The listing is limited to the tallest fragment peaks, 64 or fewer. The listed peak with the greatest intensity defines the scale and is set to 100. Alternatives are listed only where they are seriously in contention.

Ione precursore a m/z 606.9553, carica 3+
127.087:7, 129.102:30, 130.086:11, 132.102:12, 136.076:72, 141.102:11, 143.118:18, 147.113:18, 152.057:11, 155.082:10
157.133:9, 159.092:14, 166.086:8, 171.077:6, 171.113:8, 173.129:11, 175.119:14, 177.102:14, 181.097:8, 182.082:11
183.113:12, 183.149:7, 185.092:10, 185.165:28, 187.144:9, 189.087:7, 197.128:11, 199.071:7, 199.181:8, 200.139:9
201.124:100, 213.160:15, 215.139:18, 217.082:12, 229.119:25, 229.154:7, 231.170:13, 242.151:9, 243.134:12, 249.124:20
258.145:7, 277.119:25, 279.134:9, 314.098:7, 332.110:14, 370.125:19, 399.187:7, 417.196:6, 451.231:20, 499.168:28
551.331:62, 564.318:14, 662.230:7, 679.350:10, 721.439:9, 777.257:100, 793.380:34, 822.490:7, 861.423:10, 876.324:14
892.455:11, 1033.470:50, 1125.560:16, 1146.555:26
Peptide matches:
* DLESDIIGDTSGH(+57.02)FQK: 0.35
Observed mass: 1817.844 Da
Ions assigned:
127.087:7 <?>, 129.102:30 <y_1-H2O>, 130.086:11 <y_1-NH3>, 132.102:12 <?>, 136.076:72 <?>, 141.102:11 <?>, 143.118:18 <?>, 147.113:18 <y_1>, 152.057:11 <?>, 155.082:10 <?>
157.133:9 <?>, 159.092:14 <?>, 166.086:8 <?>, 171.077:6 <?>, 171.113:8 <?>, 173.129:11 <?>, 175.119:14 <?>, 177.102:14 <?>, 181.097:8 <?>, 182.082:11 <?>
183.113:12 <?>, 183.149:7 <?>, 185.092:10 <?>, 185.165:28 <?>, 187.144:9 <?>, 189.087:7 <?>, 197.128:11 <?>, 199.071:7 <?>, 199.181:8 <?>, 200.139:9 <?>
201.124:100 <a_2>, 213.160:15 <?>, 215.139:18 <?>, 217.082:12 <?>, 229.119:25 <b_2>, 229.154:7 <?>, 231.170:13 <?>, 242.151:9 <?>, 243.134:12 <?>, 249.124:20 <?>
258.145:7 <y_2-NH3>, 277.119:25 <?>, 279.134:9 <?>, 314.098:7 <int. ESD-H2O>, 332.110:14 <int. ESD>, 370.125:19 <?>, 399.187:7 <?>, 417.196:6 <?>, 451.231:20 <?>, 499.168:28 <?>
551.331:62 <?>, 564.318:14 <?>, 662.230:7 <?>, 679.350:10 <?>, 721.439:9 <?>, 777.257:100 <?>, 793.380:34 <?>, 822.490:7 <?>, 861.423:10 <y_7>, 876.324:14 <?>
892.455:11 <?>, 1033.470:50 <y_9>, 1125.560:16 <?>, 1146.555:26 <y_10>

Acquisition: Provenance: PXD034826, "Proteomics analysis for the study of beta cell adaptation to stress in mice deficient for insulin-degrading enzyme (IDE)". Sample organism: Mus musculus. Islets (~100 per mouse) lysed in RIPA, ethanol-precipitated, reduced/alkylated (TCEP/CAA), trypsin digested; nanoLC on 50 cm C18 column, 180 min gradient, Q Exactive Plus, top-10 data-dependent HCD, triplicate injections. Sample details: strain: NOD; material: pancreatic islets. Proteolytic enzyme: trypsin. Processing: isotope clusters collapsed and converted to charge 1; other peaks left as measured.